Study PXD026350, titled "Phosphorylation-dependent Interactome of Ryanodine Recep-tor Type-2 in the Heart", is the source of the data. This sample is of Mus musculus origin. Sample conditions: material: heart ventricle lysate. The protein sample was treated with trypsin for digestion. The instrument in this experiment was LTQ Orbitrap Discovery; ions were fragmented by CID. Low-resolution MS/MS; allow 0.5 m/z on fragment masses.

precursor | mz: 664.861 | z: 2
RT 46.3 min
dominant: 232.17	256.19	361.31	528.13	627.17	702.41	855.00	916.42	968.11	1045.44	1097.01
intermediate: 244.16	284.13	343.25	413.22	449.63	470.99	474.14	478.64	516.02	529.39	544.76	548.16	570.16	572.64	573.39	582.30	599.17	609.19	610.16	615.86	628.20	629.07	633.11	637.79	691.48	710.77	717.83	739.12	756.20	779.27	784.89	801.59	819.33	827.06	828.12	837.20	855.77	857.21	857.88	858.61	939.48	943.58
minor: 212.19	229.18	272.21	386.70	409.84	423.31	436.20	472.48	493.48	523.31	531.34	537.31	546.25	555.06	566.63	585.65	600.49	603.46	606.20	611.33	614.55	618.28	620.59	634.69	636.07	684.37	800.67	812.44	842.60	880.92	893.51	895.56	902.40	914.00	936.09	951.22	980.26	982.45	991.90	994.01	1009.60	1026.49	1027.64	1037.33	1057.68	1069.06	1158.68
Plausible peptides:
* [Carbamidomethyl]-LLEDVEVLEGR (highly likely)
Modifications: carbamidomethylation on the N-terminus
Molecular formula: C57H97N15O21
Theoretical neutral mass: 1327.6983 Da
Backbone bonds with an ion: 9 of 10
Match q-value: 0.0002
Observed mass: 1327.707 Da
Residues the ladder does not order: G10-R11
Fragment matches: y2 at 232.17, a2 at 256.19, b2 at 284.13, y3 at 361.31, b3 at 413.22, y4 at 474.14, b4 at 528.13, y5 at 573.39, b5-18 at 609.19, b5 at 627.17, b5+i at 628.20, y6-18 at 684.37, y6 at 702.41, b6 at 756.20, y8 at 916.42, y9 at 1045.44, y10 at 1158.68